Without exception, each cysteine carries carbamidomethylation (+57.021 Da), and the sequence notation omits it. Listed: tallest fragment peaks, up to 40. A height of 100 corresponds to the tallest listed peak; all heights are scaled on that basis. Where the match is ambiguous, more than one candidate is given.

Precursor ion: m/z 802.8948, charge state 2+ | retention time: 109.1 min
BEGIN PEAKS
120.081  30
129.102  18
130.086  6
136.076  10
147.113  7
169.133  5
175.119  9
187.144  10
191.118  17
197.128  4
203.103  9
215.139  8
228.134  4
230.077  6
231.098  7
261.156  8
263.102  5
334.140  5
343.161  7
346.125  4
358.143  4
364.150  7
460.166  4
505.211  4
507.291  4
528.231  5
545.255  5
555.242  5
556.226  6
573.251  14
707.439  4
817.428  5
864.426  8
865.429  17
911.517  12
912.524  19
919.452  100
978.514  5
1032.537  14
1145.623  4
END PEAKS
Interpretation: TEDNLIPEEEFLR
Confidence: near certain
Modifications: none | Formula: C70H109N17O26 | Precursor error: +1.3 ppm | Backbone bonds with an ion: 6 of 12 | Taxon: Dicentrarchus labrax | Observed mass: 1603.775 Da | Residues the ladder does not order: T1-E2, P7-L12
Annotated peaks: y7 (919.45) | F immonium (120.08) | y8 (1032.54) | b5 (573.25) | a2 (203.10) | y1 (175.12) | DNL internal (343.16) | b2 (231.10) | b5-NH3 (556.23) | DN internal (230.08) | a5 (545.26) | b5-H2O (555.24) | NL internal (228.13) | b4 (460.17) | b3 (346.13) | y9 (1145.62)

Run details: Derived from Dicentrarchus labrax. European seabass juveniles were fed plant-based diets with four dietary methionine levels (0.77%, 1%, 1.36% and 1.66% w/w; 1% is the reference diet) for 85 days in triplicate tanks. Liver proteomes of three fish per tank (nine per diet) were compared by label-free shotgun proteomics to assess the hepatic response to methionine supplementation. The sample: material: liver; time: 85 days of feeding. Protease for the digest: trypsin. Instrument: Q Exactive.